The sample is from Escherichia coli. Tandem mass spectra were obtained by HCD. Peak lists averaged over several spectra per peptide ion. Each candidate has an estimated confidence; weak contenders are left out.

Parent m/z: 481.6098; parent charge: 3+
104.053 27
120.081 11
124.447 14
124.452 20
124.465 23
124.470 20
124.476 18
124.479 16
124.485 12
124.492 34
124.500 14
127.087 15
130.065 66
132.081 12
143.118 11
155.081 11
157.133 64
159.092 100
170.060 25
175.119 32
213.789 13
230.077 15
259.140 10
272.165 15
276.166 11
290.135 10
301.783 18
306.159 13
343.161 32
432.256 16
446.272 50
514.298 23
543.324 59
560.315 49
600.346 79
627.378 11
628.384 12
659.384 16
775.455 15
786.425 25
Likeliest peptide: QGLALVAMVGAGVTR (prob. 0.90)
Mods: none; Calculated mass: 1441.8075 Da; Cleavages seen: 5 of 14; Source protein: Bifunctional aspartokinase/homoserine dehydrogenase 2 (metL, P00562); Species: Escherichia coli
Annotation:
- 175.12: y1
- 276.17: y2
- 432.26: y4
- 560.32: y6
- 659.38: y7
- 259.14: y2-NH3
- 104.05: Imm-M